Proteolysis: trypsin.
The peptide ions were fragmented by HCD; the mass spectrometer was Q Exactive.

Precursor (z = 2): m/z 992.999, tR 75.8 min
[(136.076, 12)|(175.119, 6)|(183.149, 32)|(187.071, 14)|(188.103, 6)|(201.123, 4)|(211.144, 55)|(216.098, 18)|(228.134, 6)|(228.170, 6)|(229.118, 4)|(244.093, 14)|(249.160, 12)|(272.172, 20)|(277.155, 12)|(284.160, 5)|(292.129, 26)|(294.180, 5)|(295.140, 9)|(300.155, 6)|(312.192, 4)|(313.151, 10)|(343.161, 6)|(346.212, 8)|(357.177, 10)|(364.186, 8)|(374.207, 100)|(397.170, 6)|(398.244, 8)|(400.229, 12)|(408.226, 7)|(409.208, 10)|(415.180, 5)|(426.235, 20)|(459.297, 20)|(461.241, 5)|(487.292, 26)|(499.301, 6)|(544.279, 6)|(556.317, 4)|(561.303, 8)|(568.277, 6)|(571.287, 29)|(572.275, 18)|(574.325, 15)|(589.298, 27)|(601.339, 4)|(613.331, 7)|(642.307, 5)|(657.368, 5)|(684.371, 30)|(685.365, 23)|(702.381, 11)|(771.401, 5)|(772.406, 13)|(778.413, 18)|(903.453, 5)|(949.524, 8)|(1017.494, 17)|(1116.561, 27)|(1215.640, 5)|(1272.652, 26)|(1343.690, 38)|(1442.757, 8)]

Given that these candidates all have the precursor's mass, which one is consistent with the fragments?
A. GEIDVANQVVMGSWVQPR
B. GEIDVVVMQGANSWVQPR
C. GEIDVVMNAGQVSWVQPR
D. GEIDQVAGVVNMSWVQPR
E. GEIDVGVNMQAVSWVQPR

Candidate D: GEIDQVAGVVNMSWVQPR.

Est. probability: 0.99
Explained peaks: 175.119 y1+; 187.071 b2+; 228.134 internal VAG; 272.172 y2+; 300.155 b3+; 343.161 internal DQV; 357.177 internal IDQ; 397.170 b4-H2O+; 400.229 y3+; 415.180 b4+; 499.301 y4+; 642.307 b6+; 772.406 y6+; 903.453 y7+; 1017.494 y8+; 1116.561 y9+; 1215.640 y10+; 1272.652 y11+; 1343.690 y12+; 1442.757 y13+